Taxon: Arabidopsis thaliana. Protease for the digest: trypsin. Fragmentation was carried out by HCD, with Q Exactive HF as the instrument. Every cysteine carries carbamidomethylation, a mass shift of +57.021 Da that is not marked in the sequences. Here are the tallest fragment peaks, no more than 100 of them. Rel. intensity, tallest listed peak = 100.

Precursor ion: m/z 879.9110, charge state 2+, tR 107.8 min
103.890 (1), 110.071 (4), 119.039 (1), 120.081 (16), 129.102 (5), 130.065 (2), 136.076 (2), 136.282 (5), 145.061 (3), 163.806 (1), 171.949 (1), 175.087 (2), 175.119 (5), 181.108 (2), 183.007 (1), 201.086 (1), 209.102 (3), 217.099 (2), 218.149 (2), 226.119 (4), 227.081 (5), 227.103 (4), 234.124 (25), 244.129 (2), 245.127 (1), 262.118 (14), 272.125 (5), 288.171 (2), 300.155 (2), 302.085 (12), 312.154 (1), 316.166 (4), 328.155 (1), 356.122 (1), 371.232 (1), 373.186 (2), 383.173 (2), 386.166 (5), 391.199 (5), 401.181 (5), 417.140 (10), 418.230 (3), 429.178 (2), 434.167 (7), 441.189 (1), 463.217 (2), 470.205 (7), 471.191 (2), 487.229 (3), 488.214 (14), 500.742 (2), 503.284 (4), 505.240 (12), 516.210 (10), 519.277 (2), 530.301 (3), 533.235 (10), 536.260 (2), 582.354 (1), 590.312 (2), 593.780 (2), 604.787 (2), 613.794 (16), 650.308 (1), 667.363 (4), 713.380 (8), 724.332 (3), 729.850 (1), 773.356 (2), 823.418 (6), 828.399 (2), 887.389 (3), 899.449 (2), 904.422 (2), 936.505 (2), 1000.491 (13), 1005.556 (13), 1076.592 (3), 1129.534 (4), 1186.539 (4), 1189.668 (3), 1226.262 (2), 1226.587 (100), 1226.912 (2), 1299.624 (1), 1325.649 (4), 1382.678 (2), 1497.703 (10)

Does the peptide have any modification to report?
Yes: deamidation on N3.

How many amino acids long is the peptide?
Number of residues: 15.

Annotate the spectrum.
175.119 y(1), 713.380 y(5), 828.399 y(6), 899.449 y(7), 1000.491 y(8), 1129.534 y(9), 1226.587 y(10), 613.794 y(10)^2, 1325.649 y(11), 1382.678 y(12), 1497.703 y(13), 262.118 b(2), 434.167 b(4), 533.235 b(5), 604.787 y(10)-H2O^2, 417.140 b(4)-NH3, 516.210 b(5)-NH3, 234.124 a(2), 505.240 a(5), 227.103 int PE, 272.125 int N[Deamidated]GV, 120.081 Imm-F

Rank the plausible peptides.
#1 NFN[Deamidated]GVPETADMFFLR | near certain, 99%

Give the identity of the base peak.
m/z: 1226.587 | Ion: y(10) | Description: the last 10 residues (PETADMFFLR), charge 1+

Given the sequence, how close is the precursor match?
By calculation the m/z is 879.9114, which means an error of -0.5 ppm.

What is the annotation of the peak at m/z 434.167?
m/z 434.167, ion b(4), the first 4 residues (NFNG), charge 1+.